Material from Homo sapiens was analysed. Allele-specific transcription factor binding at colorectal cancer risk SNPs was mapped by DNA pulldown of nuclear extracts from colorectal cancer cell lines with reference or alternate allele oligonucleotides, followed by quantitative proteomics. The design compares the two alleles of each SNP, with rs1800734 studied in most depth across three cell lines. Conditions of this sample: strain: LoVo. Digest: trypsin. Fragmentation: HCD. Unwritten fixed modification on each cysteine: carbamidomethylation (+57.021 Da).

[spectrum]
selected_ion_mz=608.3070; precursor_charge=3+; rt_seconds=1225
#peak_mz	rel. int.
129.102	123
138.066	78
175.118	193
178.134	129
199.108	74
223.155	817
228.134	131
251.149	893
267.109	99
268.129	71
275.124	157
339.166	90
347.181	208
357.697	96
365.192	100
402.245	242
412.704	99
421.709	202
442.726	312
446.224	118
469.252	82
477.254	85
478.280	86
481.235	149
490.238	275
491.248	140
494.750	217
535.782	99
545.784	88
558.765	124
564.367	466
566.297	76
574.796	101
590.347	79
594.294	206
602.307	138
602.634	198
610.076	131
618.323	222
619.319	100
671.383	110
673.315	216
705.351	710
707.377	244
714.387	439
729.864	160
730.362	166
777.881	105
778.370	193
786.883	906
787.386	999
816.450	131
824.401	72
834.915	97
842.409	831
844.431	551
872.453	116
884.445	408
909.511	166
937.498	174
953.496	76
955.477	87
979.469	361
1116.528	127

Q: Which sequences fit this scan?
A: HLNLSAAHHHSSEGLGR
Certainty: almost certain
Runners-up: -

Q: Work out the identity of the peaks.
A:
y_1 175.12
a_2 223.16
internal LN 228.13
b_2 251.15
internal HH 275.12
b_3-H2O 347.18
b_3 365.19
y_4 402.25
y_8-H2O²⁺ 412.70
y_8²⁺ 421.71
b_4 478.28
y_9-H2O²⁺ 481.24
y_9²⁺ 490.24
b_9²⁺ 491.25
y_10²⁺ 558.77
precursor-H2O³⁺ 602.31
precursor-NH3³⁺ 602.63
y_6 618.32
b_6-NH3 619.32
y_13²⁺ 673.32
y_7 705.35
b_7 707.38
y_14²⁺ 729.86
y_14²⁺ iso1 730.36
y_15-H2O²⁺ 777.88
y_15-NH3²⁺ 778.37
y_15²⁺ 786.88
b_15-H2O²⁺ 787.39
a_8 816.45
y_8-H2O 824.40
y_16-NH3²⁺ 834.92
y_8 842.41
b_8 844.43
y_9 979.47
y_10 1116.53

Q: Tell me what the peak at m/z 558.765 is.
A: m/z 558.765 is due to y_10²⁺, that is, the last 10 residues (HHHSSEGLGR), charge 2+.